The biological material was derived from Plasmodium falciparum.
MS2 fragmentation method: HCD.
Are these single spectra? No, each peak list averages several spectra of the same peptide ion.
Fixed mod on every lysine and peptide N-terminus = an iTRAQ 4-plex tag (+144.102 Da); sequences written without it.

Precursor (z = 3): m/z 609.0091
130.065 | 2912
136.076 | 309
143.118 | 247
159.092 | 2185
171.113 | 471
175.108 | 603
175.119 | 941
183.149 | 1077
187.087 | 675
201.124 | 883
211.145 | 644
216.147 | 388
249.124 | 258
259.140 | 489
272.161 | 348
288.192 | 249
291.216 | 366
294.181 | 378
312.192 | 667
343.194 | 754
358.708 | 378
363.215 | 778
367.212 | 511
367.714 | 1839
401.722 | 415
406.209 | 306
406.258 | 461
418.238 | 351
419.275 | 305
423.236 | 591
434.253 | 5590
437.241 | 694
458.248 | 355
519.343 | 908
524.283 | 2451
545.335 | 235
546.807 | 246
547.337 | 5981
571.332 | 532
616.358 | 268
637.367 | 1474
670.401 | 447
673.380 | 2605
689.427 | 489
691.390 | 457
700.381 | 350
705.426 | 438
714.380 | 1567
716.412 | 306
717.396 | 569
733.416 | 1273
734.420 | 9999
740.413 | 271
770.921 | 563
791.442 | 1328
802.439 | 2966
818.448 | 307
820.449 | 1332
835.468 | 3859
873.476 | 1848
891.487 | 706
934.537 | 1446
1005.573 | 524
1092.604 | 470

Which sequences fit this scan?
  AFALWSAVTPLTFTR, 99%

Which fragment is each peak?
y_1 = 175.119, y_3 = 423.236, y_4 = 524.283, y_5 = 637.367, y_6 = 734.420, y_6^2 = 367.714, y_7 = 835.468, y_7^2 = 418.238, y_8 = 934.537, y_9 = 1005.573, y_10 = 1092.604, y_10^2 = 546.807, b_1 = 216.147, b_2 = 363.215, b_3 = 434.253, b_4 = 547.337, b_5 = 733.416, b_6 = 820.449, b_7 = 891.487, y_2-17 = 259.140, y_3-17 = 406.209, y_6-18 = 716.412, y_6-17 = 717.396, y_6-18^2 = 358.708, y_7-17 = 818.448, b_6-18 = 802.439, b_7-18 = 873.476, a_3 = 406.258, a_4 = 519.343, a_5 = 705.426, internal AV-28 = 143.118, internal AV = 171.113, internal PL-28 = 183.149, internal VT = 201.124, internal PL = 211.145, internal TF = 249.124, internal AVT = 272.161, internal TPL-18 = 294.181, internal TPL = 312.192, imm(W) = 159.092

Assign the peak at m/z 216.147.
The peak at m/z 216.147 comes from b_1, that is, the first residue (A), charge 1+.

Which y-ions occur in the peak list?
y1, y3, y4, y5, y6, y7, y8, y9 and y10.

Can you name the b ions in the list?
b1, b2, b3, b4, b5, b6 and b7.